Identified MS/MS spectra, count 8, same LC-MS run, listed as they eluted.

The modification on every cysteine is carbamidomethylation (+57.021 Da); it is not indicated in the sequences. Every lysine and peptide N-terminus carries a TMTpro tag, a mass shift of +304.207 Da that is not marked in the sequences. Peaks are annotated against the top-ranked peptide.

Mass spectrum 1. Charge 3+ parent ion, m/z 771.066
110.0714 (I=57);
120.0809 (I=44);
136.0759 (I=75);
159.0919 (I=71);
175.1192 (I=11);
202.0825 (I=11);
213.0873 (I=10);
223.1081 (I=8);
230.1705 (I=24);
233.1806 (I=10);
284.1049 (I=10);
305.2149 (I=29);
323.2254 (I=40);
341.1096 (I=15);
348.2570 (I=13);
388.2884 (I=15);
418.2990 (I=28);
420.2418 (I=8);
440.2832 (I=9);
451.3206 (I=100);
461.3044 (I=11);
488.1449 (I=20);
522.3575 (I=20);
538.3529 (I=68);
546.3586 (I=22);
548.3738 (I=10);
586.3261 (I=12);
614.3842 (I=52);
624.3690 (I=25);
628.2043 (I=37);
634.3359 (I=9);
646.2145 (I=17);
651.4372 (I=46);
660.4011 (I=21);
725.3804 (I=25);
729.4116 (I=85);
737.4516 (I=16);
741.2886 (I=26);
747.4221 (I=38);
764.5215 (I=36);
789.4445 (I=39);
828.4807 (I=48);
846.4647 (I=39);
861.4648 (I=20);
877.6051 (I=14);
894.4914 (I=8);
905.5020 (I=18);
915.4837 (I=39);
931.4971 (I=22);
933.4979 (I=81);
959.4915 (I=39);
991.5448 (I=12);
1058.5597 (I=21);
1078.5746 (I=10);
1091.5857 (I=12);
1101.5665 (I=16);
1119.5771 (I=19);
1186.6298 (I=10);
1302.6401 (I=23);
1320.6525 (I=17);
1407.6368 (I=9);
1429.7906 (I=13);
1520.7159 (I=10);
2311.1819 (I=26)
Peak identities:
451.3206  y1
614.3842  y2
729.4116  y3
828.4807  y4
991.5448  y5
1078.5746  y6
418.2990  b1
546.3586  b2
660.4011  b3
789.4445  b4
846.4647  b5
933.4979  b6
1119.5771  b7
1320.6525  b9
915.4837  b6-H2O
1101.5665  b7-H2O
1302.6401  b9-H2O
905.5020  a6
1091.5857  a7
2311.1819  precursor
202.0825  internal-NS
136.0759  imm Y
159.0919  imm W
305.2149  cleaved tag
Potential peptides:
#1 LQNEGSWNSYVDYK (very high, 99%)

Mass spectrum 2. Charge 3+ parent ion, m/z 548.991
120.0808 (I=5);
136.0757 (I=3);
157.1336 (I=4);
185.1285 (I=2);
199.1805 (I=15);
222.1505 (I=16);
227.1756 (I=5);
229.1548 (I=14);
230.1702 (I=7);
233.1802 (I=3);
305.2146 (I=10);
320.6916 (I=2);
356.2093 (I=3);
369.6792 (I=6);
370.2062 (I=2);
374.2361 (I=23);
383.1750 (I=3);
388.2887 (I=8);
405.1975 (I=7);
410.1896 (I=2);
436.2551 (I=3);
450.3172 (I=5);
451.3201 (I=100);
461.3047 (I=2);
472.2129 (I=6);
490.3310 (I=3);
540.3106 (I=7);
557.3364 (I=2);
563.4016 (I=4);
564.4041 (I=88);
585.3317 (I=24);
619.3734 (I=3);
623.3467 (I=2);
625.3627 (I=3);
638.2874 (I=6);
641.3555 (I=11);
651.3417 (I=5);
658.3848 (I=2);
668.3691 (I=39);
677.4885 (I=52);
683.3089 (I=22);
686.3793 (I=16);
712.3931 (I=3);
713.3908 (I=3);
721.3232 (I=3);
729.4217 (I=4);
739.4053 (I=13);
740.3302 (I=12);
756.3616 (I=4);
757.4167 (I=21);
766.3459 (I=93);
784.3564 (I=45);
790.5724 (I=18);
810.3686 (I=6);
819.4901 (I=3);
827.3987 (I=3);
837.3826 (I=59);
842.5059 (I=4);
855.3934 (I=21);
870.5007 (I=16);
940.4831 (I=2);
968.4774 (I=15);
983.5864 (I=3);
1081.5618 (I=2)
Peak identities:
451.3201  y1
564.4041  y2
677.4885  y3
790.5724  y4
472.2129  b1
683.3089  b3
784.3564  b4
855.3934  b5
968.4774  b6
1081.5618  b7
585.3317  b3-H3PO4
686.3793  b4-H3PO4
766.3459  b4-H2O
757.4167  b5-H3PO4
837.3826  b5-H2O
870.5007  b6-H3PO4
983.5864  b7-H3PO4
756.3616  a4
827.3987  a5
940.4831  a6
157.1336  internal-AI-CO
185.1285  internal-AI
199.1805  internal-IL-CO
227.1756  internal-IL
305.2146  cleaved tag
Potential peptides:
#1 S(+79.97)PNTAILIK (very high, 99%)

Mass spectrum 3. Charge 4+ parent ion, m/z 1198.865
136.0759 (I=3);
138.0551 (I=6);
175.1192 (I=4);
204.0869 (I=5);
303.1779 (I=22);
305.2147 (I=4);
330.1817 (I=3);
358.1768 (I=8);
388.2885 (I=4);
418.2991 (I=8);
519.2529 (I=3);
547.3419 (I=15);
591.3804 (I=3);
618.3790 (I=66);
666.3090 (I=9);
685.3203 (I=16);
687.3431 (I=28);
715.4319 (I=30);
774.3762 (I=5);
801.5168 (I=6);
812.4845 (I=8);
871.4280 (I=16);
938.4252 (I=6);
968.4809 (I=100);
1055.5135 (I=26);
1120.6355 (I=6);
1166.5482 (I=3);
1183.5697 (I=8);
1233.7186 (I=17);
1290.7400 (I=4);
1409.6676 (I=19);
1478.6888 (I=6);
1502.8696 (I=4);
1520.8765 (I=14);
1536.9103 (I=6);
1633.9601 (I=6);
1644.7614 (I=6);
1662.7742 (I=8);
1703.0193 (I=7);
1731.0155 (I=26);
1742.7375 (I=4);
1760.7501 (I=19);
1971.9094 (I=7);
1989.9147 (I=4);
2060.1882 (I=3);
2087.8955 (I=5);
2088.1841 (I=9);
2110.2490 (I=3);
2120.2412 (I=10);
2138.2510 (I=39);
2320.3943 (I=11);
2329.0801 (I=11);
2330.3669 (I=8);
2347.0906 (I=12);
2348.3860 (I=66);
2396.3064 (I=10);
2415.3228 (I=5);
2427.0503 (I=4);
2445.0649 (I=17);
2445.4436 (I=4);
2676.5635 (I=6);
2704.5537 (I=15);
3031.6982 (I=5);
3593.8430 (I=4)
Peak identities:
175.1192  y1
303.1779  y2
519.2529  y4
687.3431  y6
774.3762  y7
871.4280  y8
968.4809  y9
1055.5135  y10
1183.5697  y11
1409.6676  y13
1760.7501  y16
2087.8955  y19
2445.0649  y22
418.2991  b1
547.3419  b2
618.3790  b3
715.4319  b4
812.4845  b5
1120.6355  b8
1233.7186  b9
1290.7400  b10
2138.2510  b16
2348.3860  b18
2445.4436  b19
1166.5482  y11-NH3
1478.6888  y14-H3PO4
1662.7742  y16-H3PO4
1742.7375  y16-H2O
1989.9147  y19-H3PO4
2347.0906  y22-H3PO4
2427.0503  y22-H2O
2120.2412  b16-H2O
2330.3669  b18-H2O
2110.2490  a16
2320.3943  a18
358.1768  internal-PPY
591.3804  internal-GTK
685.3203  internal-PPYPTE
136.0759  imm Y
305.2147  cleaved tag
Potential peptides:
#1 LEAPPPPNLGSGLGTKPLPPYPTEPSS(+79.97)PEQSPPSPATDQR (high, 95%)

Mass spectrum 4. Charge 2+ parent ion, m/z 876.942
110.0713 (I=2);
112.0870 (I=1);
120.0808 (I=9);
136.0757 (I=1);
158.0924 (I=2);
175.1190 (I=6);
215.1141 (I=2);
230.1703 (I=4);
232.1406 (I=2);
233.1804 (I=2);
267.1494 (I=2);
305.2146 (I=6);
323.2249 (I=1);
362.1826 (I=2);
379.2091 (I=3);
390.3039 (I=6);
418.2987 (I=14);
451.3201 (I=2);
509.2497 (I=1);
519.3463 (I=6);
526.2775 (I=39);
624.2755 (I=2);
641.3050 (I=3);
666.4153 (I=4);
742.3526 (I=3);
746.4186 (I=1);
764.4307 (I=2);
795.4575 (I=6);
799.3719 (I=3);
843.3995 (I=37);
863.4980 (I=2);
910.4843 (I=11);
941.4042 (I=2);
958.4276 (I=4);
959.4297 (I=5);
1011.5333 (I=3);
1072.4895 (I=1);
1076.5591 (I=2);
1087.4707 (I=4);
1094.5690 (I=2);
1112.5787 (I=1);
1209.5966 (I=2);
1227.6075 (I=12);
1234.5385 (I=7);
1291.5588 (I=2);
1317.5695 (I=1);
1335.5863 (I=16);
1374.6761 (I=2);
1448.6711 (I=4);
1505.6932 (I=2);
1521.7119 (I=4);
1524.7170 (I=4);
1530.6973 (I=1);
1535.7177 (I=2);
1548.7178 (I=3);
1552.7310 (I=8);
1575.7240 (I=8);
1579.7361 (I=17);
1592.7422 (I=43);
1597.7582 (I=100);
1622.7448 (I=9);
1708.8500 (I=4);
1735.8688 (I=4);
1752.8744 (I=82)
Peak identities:
175.1190  y1
232.1406  y2
379.2091  y3
526.2775  y4
641.3050  y5
742.3526  y6
843.3995  y7
958.4276  y8
1087.4707  y9
1234.5385  y10
1335.5863  y11
418.2987  b1
519.3463  b2
666.4153  b3
795.4575  b4
910.4843  b5
1011.5333  b6
1112.5787  b7
1227.6075  b8
1374.6761  b9
158.0924  y1-NH3
215.1141  y2-NH3
362.1826  y3-NH3
509.2497  y4-NH3
624.2755  y5-NH3
941.4042  y8-NH3
1317.5695  y11-H2O
1094.5690  b7-H2O
1209.5966  b8-H2O
390.3039  a1
1752.8744  precursor
112.0870  imm R-NH3
120.0808  imm F
305.2146  cleaved tag
Potential peptides:
#1 LTFEDTTDFFGR (very high, 99%)

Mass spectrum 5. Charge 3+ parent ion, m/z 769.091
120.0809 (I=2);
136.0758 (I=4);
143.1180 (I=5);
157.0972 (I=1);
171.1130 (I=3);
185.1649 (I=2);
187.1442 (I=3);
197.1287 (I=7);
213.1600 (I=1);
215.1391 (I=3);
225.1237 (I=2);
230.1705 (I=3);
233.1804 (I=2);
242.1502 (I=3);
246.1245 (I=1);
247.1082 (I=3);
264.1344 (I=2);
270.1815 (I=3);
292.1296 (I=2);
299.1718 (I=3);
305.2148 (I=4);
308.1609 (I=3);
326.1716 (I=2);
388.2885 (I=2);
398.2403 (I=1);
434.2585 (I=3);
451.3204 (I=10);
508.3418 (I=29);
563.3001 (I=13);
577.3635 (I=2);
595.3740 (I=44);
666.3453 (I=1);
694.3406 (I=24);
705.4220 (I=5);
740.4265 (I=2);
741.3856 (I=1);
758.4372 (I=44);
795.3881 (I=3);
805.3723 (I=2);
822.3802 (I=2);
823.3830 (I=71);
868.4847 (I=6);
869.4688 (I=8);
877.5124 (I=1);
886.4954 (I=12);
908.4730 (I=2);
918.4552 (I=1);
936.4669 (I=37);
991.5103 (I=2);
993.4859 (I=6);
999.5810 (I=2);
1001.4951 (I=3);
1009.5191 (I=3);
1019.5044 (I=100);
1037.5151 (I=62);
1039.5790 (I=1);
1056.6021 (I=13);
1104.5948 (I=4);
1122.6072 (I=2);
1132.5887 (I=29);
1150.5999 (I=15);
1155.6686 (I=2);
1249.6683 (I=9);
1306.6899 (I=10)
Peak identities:
451.3204  y1
508.3418  y2
595.3740  y3
758.4372  y4
886.4954  y5
999.5810  y6
1056.6021  y7
1155.6686  y8
434.2585  b1
563.3001  b2
694.3406  b3
823.3830  b4
936.4669  b5
1037.5151  b6
1150.5999  b7
1249.6683  b8
1306.6899  b9
577.3635  y3-H2O
740.4265  y4-H2O
868.4847  y5-H2O
869.4688  y5-NH3
1039.5790  y7-NH3
805.3723  b4-H2O
918.4552  b5-H2O
1019.5044  b6-H2O
1132.5887  b7-H2O
666.3453  a3
795.3881  a4
908.4730  a5
1009.5191  a6
1122.6072  a7
143.1180  internal-GL-CO
157.0972  internal-VG
171.1130  internal-GL
185.1649  internal-LV-CO
187.1442  internal-LT-CO
197.1287  internal-LT-H2O
213.1600  internal-LV
215.1391  internal-LT
242.1502  internal-LQ
264.1344  internal-QY-CO
270.1815  internal-LVG
292.1296  internal-QY
299.1718  internal-GLQ
398.2403  internal-VGLQ
136.0758  imm Y
305.2148  cleaved tag
Potential peptides:
#1 EEMELTLVGLQYSGK (very high, 99%)

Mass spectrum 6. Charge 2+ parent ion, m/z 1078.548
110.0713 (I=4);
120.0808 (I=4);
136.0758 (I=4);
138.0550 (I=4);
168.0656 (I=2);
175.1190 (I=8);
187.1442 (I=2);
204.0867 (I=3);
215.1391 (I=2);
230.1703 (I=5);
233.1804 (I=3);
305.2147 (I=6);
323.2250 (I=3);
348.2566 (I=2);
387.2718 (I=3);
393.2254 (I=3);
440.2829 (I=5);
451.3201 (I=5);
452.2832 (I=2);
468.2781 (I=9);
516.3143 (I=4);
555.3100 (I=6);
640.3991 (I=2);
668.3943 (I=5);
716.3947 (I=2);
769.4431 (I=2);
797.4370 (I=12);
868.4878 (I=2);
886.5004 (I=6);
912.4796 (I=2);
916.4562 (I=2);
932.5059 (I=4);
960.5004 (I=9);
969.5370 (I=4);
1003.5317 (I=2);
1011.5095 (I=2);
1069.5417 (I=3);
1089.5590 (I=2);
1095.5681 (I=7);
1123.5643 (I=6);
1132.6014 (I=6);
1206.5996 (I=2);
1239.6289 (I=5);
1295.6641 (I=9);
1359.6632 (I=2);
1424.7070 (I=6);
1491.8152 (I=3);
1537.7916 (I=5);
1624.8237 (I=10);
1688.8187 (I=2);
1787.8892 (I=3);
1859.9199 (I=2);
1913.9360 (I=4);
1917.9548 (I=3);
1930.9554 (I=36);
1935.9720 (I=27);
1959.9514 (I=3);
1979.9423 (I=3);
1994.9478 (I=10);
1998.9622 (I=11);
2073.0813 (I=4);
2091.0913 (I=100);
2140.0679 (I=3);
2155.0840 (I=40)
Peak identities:
175.1190  y1
387.2718  y3
516.3143  y4
716.3947  y6
886.5004  y8
1359.6632  y11
1688.8187  y14
468.2781  b1
555.3100  b2
668.3943  b3
797.4370  b4
960.5004  b5
1123.5643  b6
868.4878  y8-H2O
969.5370  y9-CH4SO
1132.6014  y10-CH4SO
1295.6641  y11-CH4SO
1424.7070  y12-CH4SO
1537.7916  y13-CH4SO
1624.8237  y14-CH4SO
1206.5996  b7-CH4SO
440.2829  a1
640.3991  a3
769.4431  a4
932.5059  a5
1095.5681  a6
1069.5417  precursor-H2O²⁺
136.0758  imm Y
305.2147  cleaved tag
Potential peptides:
#1 YSLEYYM(+15.99)GLAEELVR (very high, 99%)

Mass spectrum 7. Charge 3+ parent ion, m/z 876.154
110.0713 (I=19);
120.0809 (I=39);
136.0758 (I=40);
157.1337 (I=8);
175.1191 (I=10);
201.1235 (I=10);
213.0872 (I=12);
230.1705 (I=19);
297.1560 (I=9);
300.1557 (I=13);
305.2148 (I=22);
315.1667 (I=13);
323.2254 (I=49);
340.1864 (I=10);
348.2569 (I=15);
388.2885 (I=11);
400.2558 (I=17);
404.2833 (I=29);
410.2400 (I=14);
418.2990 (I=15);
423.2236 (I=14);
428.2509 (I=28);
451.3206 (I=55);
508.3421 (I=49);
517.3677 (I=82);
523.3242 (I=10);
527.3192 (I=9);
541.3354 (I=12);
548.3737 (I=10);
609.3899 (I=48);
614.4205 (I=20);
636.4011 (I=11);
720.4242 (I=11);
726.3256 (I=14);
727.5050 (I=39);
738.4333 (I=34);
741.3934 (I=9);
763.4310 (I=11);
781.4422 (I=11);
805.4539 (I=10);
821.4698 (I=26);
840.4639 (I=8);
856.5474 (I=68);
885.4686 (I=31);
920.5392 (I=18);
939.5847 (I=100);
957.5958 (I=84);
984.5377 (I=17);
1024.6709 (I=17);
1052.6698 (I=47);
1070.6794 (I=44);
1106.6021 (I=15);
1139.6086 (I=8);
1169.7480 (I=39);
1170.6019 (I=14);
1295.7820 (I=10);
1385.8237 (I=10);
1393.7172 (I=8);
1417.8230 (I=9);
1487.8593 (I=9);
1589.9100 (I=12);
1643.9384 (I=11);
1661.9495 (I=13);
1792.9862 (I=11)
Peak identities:
451.3206  y1
508.3421  y2
609.3899  y3
738.4333  y4
885.4686  y5
984.5377  y6
1170.6019  y8
404.2833  b1
517.3677  b2
614.4205  b3
727.5050  b4
856.5474  b5
957.5958  b6
1070.6794  b7
1169.7480  b8
1385.8237  b10
720.4242  y4-H2O
821.4698  y5-CH4SO
920.5392  y6-CH4SO
1106.6021  y8-CH4SO
1393.7172  y11-CH4SO
939.5847  b6-H2O
1052.6698  b7-H2O
201.1235  internal-VT
340.1864  internal-PLE
305.2148  cleaved tag
Potential peptides:
#1 VLPLETLVTDAGEVM(+15.99)ETGK (very high, 99%)

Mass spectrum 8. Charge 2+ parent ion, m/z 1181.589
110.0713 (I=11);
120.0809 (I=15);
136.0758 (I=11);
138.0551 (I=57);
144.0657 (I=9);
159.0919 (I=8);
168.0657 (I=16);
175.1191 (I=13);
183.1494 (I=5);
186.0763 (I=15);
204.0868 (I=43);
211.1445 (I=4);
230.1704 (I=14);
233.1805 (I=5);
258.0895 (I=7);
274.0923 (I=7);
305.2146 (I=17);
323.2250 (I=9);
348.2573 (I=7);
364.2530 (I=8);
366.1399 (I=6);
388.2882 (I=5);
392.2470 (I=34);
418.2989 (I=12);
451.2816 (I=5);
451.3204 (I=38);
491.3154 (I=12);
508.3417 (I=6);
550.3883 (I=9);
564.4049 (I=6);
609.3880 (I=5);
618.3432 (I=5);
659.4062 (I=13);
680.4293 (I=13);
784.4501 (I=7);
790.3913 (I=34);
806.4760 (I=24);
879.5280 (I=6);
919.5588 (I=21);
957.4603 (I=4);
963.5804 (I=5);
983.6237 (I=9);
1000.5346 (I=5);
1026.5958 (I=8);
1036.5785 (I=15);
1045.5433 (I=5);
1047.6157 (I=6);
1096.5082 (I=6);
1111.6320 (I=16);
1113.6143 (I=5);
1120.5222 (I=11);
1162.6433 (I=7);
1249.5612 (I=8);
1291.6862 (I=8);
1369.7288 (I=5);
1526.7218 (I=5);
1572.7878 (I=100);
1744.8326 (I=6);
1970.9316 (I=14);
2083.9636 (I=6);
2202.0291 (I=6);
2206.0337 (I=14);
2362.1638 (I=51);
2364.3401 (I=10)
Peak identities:
175.1191  y1
957.4603  y7
1120.5222  y8
1249.5612  y9
1572.7878  y12
1744.8326  y14
1970.9316  y16
392.2470  b1
618.3432  b3
790.3913  b5
1000.5346  b7
1113.6143  b8
364.2530  a1
2362.1638  precursor
120.0809  imm F
136.0758  imm Y
159.0919  imm W
305.2146  cleaved tag
Potential peptides:
#1 SPEGDPLLEYSTFNFWR (very high, 99%)

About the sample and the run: Derived from Rattus norvegicus. Proteins were proteolysed with trypsin. Instrument for these spectra: Q Exactive HF.